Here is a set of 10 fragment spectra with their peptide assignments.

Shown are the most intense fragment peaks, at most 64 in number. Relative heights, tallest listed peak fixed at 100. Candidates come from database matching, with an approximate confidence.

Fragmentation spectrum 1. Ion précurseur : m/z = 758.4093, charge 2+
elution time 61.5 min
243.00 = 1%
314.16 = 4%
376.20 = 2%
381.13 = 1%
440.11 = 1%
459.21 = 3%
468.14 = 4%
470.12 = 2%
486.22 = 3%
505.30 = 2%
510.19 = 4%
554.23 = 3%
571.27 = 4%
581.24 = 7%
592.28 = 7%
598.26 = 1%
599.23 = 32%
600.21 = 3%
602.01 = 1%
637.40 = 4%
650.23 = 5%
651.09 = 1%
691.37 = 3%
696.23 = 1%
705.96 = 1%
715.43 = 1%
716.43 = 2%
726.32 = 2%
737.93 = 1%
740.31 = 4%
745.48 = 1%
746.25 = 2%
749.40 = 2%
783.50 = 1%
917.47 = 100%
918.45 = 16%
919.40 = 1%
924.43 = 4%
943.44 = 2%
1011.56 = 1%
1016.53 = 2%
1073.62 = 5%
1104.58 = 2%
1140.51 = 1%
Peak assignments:
314.16	b3
376.20	y1
459.21	y6²⁺
505.30	y2
571.27	a6
581.24	b6-H2O
592.28	y3
599.23	b6
600.21	b6 M+1
637.40	y10²⁺
691.37	y4
749.40	precursor-H2O²⁺
917.47	y6
918.45	y6 M+1
924.43	b9
1073.62	y8
1140.51	b11
Candidate peptides:
- LEAEGVPEVSEK[TMT6plex] - 99%

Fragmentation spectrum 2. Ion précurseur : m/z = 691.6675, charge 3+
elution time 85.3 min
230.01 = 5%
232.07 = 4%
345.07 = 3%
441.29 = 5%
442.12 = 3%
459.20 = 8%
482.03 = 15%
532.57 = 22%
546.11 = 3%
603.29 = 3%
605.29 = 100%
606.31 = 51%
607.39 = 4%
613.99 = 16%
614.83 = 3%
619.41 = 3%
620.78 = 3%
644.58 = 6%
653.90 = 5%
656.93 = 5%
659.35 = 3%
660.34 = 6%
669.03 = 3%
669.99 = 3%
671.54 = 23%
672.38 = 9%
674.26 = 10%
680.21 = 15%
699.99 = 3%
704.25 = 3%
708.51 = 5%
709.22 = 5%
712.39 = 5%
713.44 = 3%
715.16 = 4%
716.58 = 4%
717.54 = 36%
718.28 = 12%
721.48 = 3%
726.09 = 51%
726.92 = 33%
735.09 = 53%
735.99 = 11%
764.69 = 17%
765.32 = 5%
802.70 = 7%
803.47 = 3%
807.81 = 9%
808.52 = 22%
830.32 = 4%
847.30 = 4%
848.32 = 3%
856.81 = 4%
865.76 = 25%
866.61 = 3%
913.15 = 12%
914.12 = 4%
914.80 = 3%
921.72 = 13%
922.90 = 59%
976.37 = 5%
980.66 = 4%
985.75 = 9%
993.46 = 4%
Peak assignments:
230.01	b2
232.07	y2
459.20	b4
482.03	y6²⁺
532.57	y7²⁺
546.11	b5
605.29	y5
606.31	y5 M+1
613.99	y8²⁺
671.54	y9²⁺
726.09	b10-H2O²⁺
735.09	b10²⁺
764.69	y10²⁺
807.81	y11²⁺
847.30	b7
865.76	y12²⁺
921.72	b13²⁺
922.90	y13²⁺
Candidate peptides:
- NDNDSWDYTK[TMT6plex]PYLGR - 99%

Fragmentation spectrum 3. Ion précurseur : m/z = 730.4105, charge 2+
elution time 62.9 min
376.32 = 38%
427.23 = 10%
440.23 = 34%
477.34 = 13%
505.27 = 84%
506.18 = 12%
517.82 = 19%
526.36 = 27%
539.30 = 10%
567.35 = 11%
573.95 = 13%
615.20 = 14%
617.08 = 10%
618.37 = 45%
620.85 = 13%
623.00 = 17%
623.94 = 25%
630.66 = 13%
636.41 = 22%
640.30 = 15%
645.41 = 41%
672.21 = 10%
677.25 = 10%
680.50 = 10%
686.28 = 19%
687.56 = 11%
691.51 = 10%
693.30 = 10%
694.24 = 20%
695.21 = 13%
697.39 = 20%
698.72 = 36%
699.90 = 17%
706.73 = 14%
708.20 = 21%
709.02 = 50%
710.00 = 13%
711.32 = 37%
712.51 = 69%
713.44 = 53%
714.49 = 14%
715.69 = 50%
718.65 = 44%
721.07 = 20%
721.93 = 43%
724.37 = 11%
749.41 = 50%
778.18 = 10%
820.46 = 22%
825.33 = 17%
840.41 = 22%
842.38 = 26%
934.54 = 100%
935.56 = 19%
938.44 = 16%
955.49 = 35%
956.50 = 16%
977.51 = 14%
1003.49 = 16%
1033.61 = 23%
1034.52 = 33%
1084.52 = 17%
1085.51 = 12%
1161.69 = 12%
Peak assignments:
376.32	y1
427.23	b4
505.27	y2
506.18	y2 M+1
526.36	b5
618.37	y3
640.30	b6
645.41	y9²⁺
693.30	b7-H2O
711.32	b7
749.41	y4
820.46	y5
825.33	b8-NH3
842.38	b8
934.54	y6
935.56	y6 M+1
938.44	b9-NH3
955.49	b9
956.50	b9 M+1
1033.61	y7
1084.52	b10
1085.51	b10 M+1
1161.69	y8
Candidate peptides:
- AVQQVNAMIEK[TMT6plex] - 99%

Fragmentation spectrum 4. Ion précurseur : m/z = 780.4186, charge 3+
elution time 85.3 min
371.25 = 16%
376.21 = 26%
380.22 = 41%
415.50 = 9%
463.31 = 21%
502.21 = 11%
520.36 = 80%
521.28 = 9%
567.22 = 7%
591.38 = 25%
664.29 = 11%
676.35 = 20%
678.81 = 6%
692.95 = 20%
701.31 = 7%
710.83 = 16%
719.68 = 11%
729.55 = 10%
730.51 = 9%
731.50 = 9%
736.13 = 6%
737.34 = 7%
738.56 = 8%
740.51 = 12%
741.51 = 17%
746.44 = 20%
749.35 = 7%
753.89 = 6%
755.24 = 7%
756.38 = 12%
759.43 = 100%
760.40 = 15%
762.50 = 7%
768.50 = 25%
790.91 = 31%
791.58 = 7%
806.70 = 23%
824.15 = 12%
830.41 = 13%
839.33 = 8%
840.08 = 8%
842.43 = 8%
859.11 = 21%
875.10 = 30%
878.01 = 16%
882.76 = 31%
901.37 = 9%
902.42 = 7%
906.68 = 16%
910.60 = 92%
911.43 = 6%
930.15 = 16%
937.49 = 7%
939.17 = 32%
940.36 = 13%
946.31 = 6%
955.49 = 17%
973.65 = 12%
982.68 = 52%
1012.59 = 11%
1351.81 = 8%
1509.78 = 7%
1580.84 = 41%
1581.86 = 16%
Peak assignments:
376.21	y1
380.22	y6²⁺
463.31	y2
520.36	y3
521.28	y3 M+1
591.38	y4
664.29	y14²⁺
676.35	b16²⁺
692.95	y15²⁺
701.31	a8
710.83	b17-H2O²⁺
719.68	b17²⁺
740.51	y16-H2O²⁺
746.44	b18-H2O²⁺
749.35	y16²⁺
755.24	b18²⁺
759.43	y6
760.40	y6 M+1
790.91	b19²⁺
830.41	y7
839.33	b20²⁺
842.43	b9
875.10	b21²⁺
901.37	b22-H2O²⁺ or y8
910.60	b22²⁺
930.15	b23-H2O²⁺
937.49	b10-H2O
939.17	b23²⁺
955.49	b10
973.65	b24-H2O²⁺
982.68	b24²⁺
1012.59	b11
1351.81	b16
1509.78	b18
1580.84	b19
1581.86	b19 M+1
Candidate peptides:
- ISASGPESLLGGPGGASAAPAAGSK[TMT6plex] - 99%

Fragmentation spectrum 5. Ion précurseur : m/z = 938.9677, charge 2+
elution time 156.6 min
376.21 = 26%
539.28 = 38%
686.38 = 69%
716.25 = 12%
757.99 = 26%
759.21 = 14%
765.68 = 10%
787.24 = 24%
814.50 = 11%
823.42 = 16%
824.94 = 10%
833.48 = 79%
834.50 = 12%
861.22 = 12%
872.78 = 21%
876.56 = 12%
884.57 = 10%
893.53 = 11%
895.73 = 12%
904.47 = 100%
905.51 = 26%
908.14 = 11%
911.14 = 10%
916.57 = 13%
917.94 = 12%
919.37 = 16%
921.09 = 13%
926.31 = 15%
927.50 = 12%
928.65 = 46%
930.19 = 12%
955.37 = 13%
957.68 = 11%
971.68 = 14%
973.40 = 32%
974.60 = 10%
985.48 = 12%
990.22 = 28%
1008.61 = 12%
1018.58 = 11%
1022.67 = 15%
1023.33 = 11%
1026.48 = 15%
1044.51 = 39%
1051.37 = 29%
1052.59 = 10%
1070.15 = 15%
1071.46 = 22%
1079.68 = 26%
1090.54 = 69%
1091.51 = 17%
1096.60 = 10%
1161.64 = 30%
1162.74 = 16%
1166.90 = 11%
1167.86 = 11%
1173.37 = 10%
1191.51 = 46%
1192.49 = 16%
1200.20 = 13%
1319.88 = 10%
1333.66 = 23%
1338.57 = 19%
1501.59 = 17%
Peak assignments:
376.21	y1
539.28	y2
686.38	y3
716.25	b7
787.24	b8
824.94	y12²⁺
833.48	y4
834.50	y4 M+1
904.47	y5
905.51	y5 M+1
930.19	precursor-H2O²⁺
955.37	b9-H2O
973.40	b9
974.60	b9 M+1
1026.48	b10-H2O
1044.51	b10
1090.54	y6
1091.51	y6 M+1
1161.64	y7
1162.74	y7 M+1
1191.51	b11
1192.49	b11 M+1
1333.66	y9
1338.57	b12
1501.59	b13
Candidate peptides:
- IDSDLGDAWAFFYK[TMT6plex] - 99%

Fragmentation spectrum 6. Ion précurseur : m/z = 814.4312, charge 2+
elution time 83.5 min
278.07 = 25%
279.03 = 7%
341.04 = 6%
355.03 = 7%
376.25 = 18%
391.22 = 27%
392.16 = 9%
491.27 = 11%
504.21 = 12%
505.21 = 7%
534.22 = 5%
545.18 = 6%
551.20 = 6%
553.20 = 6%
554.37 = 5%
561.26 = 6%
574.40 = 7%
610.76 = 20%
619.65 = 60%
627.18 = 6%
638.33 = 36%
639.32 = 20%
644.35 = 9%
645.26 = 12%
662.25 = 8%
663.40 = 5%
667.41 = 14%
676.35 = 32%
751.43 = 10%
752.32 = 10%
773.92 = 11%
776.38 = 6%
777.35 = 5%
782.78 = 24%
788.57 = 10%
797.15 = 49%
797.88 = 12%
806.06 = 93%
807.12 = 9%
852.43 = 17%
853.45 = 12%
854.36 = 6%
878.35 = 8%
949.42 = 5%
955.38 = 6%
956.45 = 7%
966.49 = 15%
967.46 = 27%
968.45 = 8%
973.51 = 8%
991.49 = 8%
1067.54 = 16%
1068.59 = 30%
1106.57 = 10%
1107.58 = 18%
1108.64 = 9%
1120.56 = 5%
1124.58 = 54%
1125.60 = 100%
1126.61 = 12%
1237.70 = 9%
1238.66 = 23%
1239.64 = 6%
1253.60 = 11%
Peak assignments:
278.07	b2
376.25	y1
391.22	b3
392.16	b3 M+1
491.27	y2
504.21	b4
534.22	y7²⁺
561.26	b5
619.65	y9²⁺
638.33	y3
644.35	b6-H2O
645.26	b6-NH3
662.25	b6
676.35	y10²⁺
751.43	y4
776.38	b7
852.43	y5
853.45	y5 M+1
949.42	y6-NH3
966.49	y6
973.51	b9-NH3
1067.54	y7
1106.57	y8-H2O
1107.58	y8-NH3
1108.64	y8-NH3 M+1
1120.56	b10-NH3
1124.58	y8
1237.70	y9
Candidate peptides:
- YNILGTNTIM[Oxidation]DK[TMT6plex] - 99%

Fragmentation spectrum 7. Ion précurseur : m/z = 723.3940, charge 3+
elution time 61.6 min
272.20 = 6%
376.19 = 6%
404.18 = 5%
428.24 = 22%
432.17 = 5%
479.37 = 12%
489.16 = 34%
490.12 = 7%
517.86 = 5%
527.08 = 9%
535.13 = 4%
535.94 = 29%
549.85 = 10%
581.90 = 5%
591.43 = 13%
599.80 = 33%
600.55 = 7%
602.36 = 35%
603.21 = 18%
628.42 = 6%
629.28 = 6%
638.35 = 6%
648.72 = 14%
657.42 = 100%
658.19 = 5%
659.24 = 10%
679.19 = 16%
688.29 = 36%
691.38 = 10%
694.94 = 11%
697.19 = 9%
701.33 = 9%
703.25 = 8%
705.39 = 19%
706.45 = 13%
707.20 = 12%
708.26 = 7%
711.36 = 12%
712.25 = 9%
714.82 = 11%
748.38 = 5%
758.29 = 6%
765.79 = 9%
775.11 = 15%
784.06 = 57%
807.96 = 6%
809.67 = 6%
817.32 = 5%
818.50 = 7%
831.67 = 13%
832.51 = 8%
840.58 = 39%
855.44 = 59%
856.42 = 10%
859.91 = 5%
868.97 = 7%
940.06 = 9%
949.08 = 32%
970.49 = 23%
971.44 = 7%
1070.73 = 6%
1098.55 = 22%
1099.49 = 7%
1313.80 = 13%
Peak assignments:
272.20	y2
428.24	y8²⁺
432.17	y3
479.37	b7²⁺
489.16	y4
490.12	y4 M+1
535.94	b8²⁺
549.85	y10²⁺
599.80	b9²⁺
602.36	y5
603.21	y5 M+1
657.42	b10²⁺
701.33	y6
758.29	y7
775.11	b13-H2O²⁺
784.06	b13²⁺
807.96	y15²⁺
831.67	b14-H2O²⁺
840.58	b14²⁺
855.44	y8
856.42	y8 M+1
868.97	b15²⁺
940.06	b16-H2O²⁺
949.08	b16²⁺
970.49	y9
971.44	y9 M+1
1070.73	b8
1098.55	y10
1099.49	y10 M+1
1313.80	b10
Candidate peptides:
- K[TMT6plex]PVSTTNLQDPGVLGC[Carbamidomethyl]PR - 95%
- [TMT6plex]-KPVSTTNLQDPGVLGC[Carbamidomethyl]PR - 5%
Positional isomers that this scan does not fully resolve.

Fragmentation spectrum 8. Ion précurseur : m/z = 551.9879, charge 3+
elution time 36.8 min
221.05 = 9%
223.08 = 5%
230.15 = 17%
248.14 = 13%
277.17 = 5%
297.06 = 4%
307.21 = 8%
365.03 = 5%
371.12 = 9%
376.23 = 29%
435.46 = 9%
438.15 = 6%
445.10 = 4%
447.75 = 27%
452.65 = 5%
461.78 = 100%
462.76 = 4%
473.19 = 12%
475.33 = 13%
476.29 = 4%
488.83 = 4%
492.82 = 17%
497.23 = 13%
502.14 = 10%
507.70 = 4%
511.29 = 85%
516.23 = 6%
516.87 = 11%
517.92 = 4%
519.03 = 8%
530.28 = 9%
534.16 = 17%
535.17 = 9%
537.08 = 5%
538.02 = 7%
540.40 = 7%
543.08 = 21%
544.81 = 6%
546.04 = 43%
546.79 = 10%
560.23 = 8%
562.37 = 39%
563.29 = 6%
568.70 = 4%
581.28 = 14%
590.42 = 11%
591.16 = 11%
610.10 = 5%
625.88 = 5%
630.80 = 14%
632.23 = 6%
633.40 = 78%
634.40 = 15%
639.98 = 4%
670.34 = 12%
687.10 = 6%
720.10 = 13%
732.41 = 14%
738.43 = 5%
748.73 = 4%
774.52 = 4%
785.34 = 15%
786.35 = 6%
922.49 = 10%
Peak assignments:
376.23	y1
435.46	y6²⁺
461.78	b8²⁺
475.33	y2
476.29	y2 M+1
492.82	y7²⁺
511.29	b9²⁺
546.04	precursor-H2O³⁺
546.79	b10²⁺
562.37	y3
563.29	y3 M+1
581.28	b11-H2O²⁺
590.42	b11²⁺
630.80	b12-H2O²⁺
633.40	y4
634.40	y4 M+1
639.98	b12²⁺
670.34	b6
732.41	y5
785.34	b7
786.35	b7 M+1
922.49	b8
Candidate peptides:
- RLAISEDHVASVK[TMT6plex] - 99%

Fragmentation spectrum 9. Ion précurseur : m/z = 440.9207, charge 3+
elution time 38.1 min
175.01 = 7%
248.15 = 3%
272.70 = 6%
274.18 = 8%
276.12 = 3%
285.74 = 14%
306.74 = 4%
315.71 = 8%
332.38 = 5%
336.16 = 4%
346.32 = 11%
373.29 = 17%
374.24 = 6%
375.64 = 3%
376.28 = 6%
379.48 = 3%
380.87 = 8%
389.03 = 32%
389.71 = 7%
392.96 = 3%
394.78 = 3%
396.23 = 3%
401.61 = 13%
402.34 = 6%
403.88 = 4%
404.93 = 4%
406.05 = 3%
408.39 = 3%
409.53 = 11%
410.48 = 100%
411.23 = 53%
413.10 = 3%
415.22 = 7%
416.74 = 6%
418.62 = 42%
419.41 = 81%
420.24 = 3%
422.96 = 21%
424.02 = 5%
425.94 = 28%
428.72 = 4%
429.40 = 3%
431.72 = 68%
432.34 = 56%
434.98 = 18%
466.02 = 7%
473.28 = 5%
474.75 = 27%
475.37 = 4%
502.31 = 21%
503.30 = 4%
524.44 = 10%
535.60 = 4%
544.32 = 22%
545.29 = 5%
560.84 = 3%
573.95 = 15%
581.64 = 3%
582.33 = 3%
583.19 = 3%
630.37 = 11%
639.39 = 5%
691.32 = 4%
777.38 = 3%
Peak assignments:
274.18	y2
315.71	y5²⁺
346.32	b4²⁺
373.29	y3
374.24	y3 M+1
389.03	y6²⁺
410.48	b5²⁺
415.22	b2
434.98	precursor-H2O³⁺
474.75	b6²⁺
502.31	y4
503.30	y4 M+1
524.44	b7²⁺
544.32	b3
545.29	b3 M+1
573.95	b8²⁺
630.37	y5
691.32	b4
777.38	y6
Candidate peptides:
- K[TMT6plex]GEFQEVVR - 95%

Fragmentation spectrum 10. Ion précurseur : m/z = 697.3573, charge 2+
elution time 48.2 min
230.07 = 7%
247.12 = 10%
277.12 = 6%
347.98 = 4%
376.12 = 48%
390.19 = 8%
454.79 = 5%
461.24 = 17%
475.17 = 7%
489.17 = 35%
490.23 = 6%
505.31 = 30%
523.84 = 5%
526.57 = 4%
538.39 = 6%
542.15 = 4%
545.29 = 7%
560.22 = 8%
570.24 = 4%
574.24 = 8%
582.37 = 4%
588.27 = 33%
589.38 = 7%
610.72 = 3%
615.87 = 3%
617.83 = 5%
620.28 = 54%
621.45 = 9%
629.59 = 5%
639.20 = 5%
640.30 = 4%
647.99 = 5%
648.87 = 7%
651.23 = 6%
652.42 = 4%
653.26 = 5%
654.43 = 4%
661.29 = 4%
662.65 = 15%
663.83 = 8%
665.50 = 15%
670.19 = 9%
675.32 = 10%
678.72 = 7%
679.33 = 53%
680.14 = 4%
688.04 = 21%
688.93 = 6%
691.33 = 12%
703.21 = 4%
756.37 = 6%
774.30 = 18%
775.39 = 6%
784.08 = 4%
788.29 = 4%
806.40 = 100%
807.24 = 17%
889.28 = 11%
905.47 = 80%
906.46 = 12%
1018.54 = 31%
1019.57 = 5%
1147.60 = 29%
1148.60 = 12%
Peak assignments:
230.07	b2-NH3
247.12	b2
376.12	b3
461.24	a4
489.17	b4
490.23	b4 M+1
505.31	y2
570.24	b5-H2O
574.24	y8²⁺
588.27	b5
589.38	b5 M+1
620.28	y3
621.45	y3 M+1
647.99	y9²⁺
675.32	a6
691.33	y4
703.21	b6
756.37	b7-H2O
774.30	b7
775.39	b7 M+1
788.29	y5-H2O
806.40	y5
807.24	y5 M+1
889.28	b8
905.47	y6
906.46	y6 M+1
1018.54	y7
1019.57	y7 M+1
1147.60	y8
1148.60	y8 M+1
Candidate peptides:
- VM[Oxidation]EIVDADEK[TMT6plex] - 99%

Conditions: Material from Homo sapiens was analysed. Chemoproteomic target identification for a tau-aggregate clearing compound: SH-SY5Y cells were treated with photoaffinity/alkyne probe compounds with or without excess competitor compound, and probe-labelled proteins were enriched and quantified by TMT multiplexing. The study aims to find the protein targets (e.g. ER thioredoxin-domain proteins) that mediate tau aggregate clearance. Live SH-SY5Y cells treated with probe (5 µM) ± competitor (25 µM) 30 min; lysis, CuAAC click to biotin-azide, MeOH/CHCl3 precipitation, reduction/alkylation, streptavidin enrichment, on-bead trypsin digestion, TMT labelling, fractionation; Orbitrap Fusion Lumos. Sample conditions: strain: SH-SY5Y; material: cell lysate; extract: streptavidin enrichment of probe-labelled proteins. Digestion enzyme: trypsin. Spectra were acquired by CID fragmentation; the instrument was Orbitrap Fusion Lumos. MS2 resolution: low (0.5 m/z tolerance).